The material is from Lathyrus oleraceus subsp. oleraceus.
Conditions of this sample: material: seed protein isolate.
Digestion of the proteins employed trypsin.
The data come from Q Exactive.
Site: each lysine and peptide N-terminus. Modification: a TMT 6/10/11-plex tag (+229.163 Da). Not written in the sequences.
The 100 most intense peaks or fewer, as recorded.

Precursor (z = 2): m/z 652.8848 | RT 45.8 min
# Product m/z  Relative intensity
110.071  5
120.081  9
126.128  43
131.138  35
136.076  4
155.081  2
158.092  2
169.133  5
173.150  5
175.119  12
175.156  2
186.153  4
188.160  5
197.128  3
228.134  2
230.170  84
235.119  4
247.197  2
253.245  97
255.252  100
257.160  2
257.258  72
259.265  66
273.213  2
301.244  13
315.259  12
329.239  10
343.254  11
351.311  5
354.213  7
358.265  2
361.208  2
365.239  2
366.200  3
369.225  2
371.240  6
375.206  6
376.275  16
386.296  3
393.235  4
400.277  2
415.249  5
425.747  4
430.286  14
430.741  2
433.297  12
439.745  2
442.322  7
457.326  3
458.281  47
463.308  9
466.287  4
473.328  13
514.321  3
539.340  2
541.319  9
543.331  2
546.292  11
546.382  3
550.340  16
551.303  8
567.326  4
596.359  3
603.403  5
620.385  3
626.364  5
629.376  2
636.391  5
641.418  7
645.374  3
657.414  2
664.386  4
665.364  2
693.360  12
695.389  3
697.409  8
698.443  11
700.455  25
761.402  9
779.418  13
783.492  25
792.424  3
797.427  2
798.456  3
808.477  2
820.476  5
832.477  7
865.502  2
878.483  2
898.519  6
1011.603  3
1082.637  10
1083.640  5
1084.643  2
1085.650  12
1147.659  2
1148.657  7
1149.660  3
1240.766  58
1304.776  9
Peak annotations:
230.170,tag ion
458.281,b2
126.128,reporter ion
131.138,reporter ion
783.492,y6-CH4SO
700.455,y5
376.275,y1
430.286,a2
315.259,a1
433.297,y2
343.254,b1
541.319,b3-CH4SO
898.519,y7-CH4SO
603.403,y4
546.382,y3
695.389,b5-CH4SO
865.502,b7-CH4SO
358.265,y1-H2O
808.477,b6-CH4SO
Best hit: LDM[+15.9949]PGLGK
Chance of being right: 0.90
Mods: oxidation on M3 | Theoretical neutral mass: 1303.7576 Da | Mass error: -1.9 ppm | Explained intensity: 31% | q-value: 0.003